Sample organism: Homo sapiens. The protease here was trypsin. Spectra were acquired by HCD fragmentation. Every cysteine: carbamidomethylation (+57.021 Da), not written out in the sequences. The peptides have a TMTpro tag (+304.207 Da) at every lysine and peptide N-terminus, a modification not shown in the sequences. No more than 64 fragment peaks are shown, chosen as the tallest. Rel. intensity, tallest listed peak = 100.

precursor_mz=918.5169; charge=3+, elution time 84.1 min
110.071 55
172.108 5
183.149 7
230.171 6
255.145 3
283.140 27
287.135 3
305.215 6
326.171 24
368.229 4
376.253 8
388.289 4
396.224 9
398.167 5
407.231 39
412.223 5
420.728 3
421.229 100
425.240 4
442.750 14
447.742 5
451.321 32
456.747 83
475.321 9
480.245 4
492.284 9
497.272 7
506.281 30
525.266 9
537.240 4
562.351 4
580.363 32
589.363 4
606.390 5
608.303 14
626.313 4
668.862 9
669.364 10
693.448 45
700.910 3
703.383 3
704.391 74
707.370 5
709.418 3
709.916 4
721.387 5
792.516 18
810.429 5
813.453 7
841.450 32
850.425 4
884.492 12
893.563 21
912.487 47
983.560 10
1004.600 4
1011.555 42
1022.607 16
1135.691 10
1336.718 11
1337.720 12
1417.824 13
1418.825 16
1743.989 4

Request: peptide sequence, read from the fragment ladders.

Neutral mass 2752.529 Da (precursor m/z 918.5169, 3+).

The y series goes from the C-terminus, and its starting value is water plus a proton (19.018):
y1 451.321: +432.303 = K(+304.21)
y2 580.363: +129.042 = E
y3 693.448: +113.085 = L/I
y4 792.516: +99.068 = V
y5 893.563: +101.047 = T
y6 1022.607: +129.044 = E
y7 1135.691: +113.084 = L/I
y? 1417.824: +282.133 = a stretch of undetermined residues
How far from the last y ion to MH+? 1335.71 = a stretch of undetermined residues

b series, read from the N-terminus, beginning at a proton (1.007):
b1 376.253: +375.246 = A with the terminal +304.21
b2 475.321: +99.068 = V
b? 589.363: +114.042 = possibly N, or G + G
b? 704.391: +115.028 = D
b? 841.450: +137.059 = H
b? 912.487: +71.037 = A
b? 1011.555: +99.068 = V
b? 1336.718: +325.163 = a stretch of undetermined residues

Putting the steps together: AV[gap 114.042]DHAV[gap 325.163][gap 282.133]LETVLEK. This is not a full sequence. Each L may be isoleucine.

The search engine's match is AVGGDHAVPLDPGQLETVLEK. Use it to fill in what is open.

114.042 Da is GG, whose residues add up to 114.043.
325.163 Da is PLD, whose residues add up to 325.164.
282.133 Da is PGQ, whose residues add up to 282.133.
The peptide's calculated mass is 2752.526 Da.

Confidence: high, 99%
Peak annotations:
110.071: immonium H
283.140: PGQ internal
305.215: intact tag
326.171: PLD internal
376.253: b1
396.224: PGQL internal
398.167: DPGQ internal
412.223: b6-H2O^2
421.229: b6^2
425.240: VPLD internal
447.742: b7-H2O^2
451.321: y1
456.747: b7^2
475.321: b2
480.245: PLDPG internal
497.272: b8-H2O^2
506.281: b8^2
525.266: PGQLE internal
562.351: y2-H2O
580.363: y2
589.363: b4
608.303: PLDPGQ internal
626.313: PGQLET internal
668.862: b11^2
669.364: b11^2 13C
693.448: y3
704.391: b5
709.418: y10^2
709.916: y10^2 13C
792.516: y4
813.453: a6
841.450: b6
884.492: a7
893.563: y5
912.487: b7
983.560: a8
1004.600: y6-H2O
1011.555: b8
1022.607: y6
1135.691: y7
1336.718: b11
1337.720: b11 13C
1417.824: y10
1418.825: y10 13C